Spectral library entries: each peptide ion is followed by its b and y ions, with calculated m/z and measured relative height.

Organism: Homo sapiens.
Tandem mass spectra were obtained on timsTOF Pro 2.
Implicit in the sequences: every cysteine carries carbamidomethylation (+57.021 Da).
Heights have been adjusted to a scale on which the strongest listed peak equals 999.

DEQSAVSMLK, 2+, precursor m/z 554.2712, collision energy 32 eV
260.197	830	y2
391.237	412	y3
478.269	999	y4
577.338	655	y5
648.375	768	y6
735.407	660	y7
863.466	570	y8

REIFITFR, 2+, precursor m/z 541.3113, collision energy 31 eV
322.187	564	y2
536.319	727	y4
546.303	826	b4
659.388	346	b5
683.388	425	y5
760.435	396	b6
796.472	682	y6
907.504	420	b7
925.514	999	y7

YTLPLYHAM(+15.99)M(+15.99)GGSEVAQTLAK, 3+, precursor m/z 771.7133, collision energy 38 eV
265.118	648	b2
432.282	410	y4
560.340	747	y5
627.288	999	b10++
631.377	336	y6
730.446	504	y7
781.869	376	y15++
863.400	307	y16++
877.400	653	b16++
919.942	519	y17++
968.469	974	y18++
1003.542	425	y10
1025.011	588	y19++
1060.563	534	y11
1207.599	613	y12
1253.569	455	b10

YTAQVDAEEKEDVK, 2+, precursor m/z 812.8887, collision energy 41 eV
361.208	717	y3
464.214	509	b4
490.251	519	y4
563.282	534	b5
618.346	905	y5
678.309	425	b6
747.388	999	y6
749.346	376	b7
876.431	490	y7
878.389	574	b8
947.468	425	y8
1007.432	341	b9
1062.495	534	y9
1135.527	366	b10
1161.563	400	y10
1264.569	129	b11
1289.622	524	y11
1360.659	504	y12
1379.596	559	b12
1461.707	237	y13

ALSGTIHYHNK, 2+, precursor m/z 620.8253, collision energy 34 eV
398.215	999	y3
430.230	734	b5
543.314	437	b6
561.278	767	y4
680.373	655	b7
698.337	509	y5
811.421	291	y6
912.469	622	y7
969.490	867	y8
980.495	609	b9
1056.522	780	y9

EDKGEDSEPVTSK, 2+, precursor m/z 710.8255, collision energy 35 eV
335.193	999	y3
531.314	847	y5
660.356	624	y6
747.388	428	y7
761.295	830	b7
862.415	490	y8
1048.479	740	y10
1086.459	455	b10

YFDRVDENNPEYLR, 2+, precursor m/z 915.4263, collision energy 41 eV
677.362	910	y5
796.362	999	b6
1034.490	250	y8
1039.448	790	b8
1379.586	637	b11
1655.734	379	b13

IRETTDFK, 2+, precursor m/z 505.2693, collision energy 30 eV
270.192	101	b2
294.181	274	y2
409.208	158	y3
500.283	158	b4
601.330	202	b5
611.304	100	y5
716.357	999	b6
740.346	97	y6
863.426	148	b7
896.447	107	y7